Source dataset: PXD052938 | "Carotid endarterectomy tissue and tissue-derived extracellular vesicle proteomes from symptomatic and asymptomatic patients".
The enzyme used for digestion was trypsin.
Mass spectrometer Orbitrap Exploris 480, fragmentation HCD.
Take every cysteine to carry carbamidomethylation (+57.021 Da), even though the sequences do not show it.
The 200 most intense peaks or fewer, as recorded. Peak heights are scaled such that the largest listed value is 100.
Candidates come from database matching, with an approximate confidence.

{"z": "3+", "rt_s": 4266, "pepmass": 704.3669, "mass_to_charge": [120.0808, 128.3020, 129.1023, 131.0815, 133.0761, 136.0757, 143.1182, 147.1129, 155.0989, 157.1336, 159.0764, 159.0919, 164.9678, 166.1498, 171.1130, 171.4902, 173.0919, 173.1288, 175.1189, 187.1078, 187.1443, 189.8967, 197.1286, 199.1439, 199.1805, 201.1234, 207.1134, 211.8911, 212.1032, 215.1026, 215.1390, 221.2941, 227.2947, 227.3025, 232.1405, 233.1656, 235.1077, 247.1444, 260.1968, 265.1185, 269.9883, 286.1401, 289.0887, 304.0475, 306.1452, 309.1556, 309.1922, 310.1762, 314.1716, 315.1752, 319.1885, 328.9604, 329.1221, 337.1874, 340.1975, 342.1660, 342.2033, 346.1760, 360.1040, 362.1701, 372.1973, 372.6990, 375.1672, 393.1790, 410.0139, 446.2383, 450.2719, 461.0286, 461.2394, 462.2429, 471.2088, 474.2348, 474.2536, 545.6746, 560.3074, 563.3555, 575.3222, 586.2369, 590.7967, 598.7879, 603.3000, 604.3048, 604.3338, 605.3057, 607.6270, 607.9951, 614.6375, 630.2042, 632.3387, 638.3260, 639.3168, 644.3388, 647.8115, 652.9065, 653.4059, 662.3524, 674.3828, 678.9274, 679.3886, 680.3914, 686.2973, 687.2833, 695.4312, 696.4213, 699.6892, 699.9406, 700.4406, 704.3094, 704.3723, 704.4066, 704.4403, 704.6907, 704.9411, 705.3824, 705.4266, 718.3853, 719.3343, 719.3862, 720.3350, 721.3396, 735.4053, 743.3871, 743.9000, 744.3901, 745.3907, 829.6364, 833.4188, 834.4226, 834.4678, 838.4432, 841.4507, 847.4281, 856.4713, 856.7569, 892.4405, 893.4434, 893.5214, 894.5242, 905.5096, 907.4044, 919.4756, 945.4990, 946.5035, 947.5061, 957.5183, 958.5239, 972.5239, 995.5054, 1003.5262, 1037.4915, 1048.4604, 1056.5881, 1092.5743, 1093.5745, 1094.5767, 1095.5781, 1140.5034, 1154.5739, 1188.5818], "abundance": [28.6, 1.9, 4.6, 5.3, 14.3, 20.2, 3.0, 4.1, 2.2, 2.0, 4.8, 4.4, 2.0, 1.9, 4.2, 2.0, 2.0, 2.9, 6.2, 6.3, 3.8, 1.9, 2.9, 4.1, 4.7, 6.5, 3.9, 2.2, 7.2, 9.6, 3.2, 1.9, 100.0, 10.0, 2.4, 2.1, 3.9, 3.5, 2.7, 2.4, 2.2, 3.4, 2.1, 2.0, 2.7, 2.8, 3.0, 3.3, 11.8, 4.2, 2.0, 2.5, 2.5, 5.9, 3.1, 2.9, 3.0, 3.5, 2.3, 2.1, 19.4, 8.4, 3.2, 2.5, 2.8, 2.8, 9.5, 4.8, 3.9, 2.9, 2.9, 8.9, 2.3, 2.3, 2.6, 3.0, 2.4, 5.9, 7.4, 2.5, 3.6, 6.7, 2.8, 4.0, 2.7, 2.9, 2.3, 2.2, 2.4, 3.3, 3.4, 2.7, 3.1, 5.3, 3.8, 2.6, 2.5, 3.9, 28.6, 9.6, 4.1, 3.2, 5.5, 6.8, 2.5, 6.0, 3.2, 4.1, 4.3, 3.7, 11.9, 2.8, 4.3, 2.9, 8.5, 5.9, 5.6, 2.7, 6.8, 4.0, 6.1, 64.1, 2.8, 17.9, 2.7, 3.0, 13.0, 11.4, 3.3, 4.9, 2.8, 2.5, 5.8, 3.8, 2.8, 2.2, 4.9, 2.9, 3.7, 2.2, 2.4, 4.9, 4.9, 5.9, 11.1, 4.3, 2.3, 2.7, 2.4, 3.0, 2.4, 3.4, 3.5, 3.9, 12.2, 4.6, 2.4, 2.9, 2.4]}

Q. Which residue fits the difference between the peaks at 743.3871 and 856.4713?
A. Gap of 113.0842 observed, consistent with residue mass 113.0841 for leucine or isoleucine (L/I).

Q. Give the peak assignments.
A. y6 at 743.3871, immonium F at 120.0808, y6-CH4SO at 679.3886, immonium Y at 136.0757, y6(2+) at 372.1973, y6+i at 744.3901, y8 at 957.5183, y6-CH4SO+i at 680.3914, b5-H2O at 474.2348, y6(2+)+i at 372.6990, y1 at 175.1189, y7 at 856.4713, a2 at 131.0815, y8-CH4SO at 893.5214, b2 at 159.0764, y8+i at 958.5239, y9 at 1056.5881, b4-H2O at 375.1672, y6-CH4SO(2+) at 340.1975, b10-H2O at 1037.4915, y8-CH4SO+i at 894.5242, b11 at 1154.5739, b9 at 892.4405, y6+2i at 745.3907, b7-H2O at 644.3388, b3 at 306.1452, b7 at 662.3524, b4 at 393.1790, y18-H2O(2+) at 1003.5262, b9+i at 893.4434

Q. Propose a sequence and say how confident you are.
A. SAFSVGLETYVTIPNM[Oxidation]PIR
ID confidence: near certain
Apparently also in the isolation window: DVVFLLDGSEGVR, charge 2, m/z 703.37; its peaks: b2 at 215.1026, b3 at 314.1716, b4 at 461.2394, y6 at 604.3048, y7 at 719.3343, y9 at 945.4990, y10 at 1092.5743